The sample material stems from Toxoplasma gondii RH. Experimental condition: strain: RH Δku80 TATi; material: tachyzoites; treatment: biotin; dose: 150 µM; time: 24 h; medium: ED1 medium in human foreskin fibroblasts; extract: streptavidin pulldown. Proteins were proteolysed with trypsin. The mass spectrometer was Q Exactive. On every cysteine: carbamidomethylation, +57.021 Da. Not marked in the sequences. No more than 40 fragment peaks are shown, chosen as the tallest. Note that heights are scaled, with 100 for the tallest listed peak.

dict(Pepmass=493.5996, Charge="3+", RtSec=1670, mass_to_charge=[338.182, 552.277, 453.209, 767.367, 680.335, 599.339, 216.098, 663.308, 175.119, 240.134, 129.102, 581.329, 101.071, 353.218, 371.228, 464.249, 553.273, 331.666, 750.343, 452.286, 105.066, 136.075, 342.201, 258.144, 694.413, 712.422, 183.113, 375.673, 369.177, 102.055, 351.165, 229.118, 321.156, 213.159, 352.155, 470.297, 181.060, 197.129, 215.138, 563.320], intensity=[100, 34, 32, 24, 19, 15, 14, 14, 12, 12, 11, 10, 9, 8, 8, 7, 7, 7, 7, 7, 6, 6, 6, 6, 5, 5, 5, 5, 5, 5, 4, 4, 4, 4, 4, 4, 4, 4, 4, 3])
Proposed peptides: {"EKIVEISQVDYR": "99%"}
Mass error: -0.5 ppm; Matched intensity: 86%; Cleavages seen: 10 of 11; From protein: Alveolin domain containing intermediate filament IMC4 (BN1205_024040, A0A0F7UX90); Location: 158-169; Residues the ladder does not order: E1-K2
Annotation:
101.071: immonium Q
102.055: a1
136.075: immonium Y
175.119: y1
213.159: int. IV
216.098: int. SQ
229.118: int. VE
240.134: b2-H2O
258.144: b2
321.156: y2-NH3
331.666: y5-H2O(2+)
338.182: y2
342.201: int. IVE
353.218: b3-H2O
371.228: b3
375.673: y6-NH3(2+)
452.286: b4-H2O
453.209: y3
470.297: b4
552.277: y4
581.329: b5-H2O
599.339: b5
663.308: y5-NH3
680.335: y5
694.413: b6-H2O
712.422: b6
750.343: y6-NH3
767.367: y6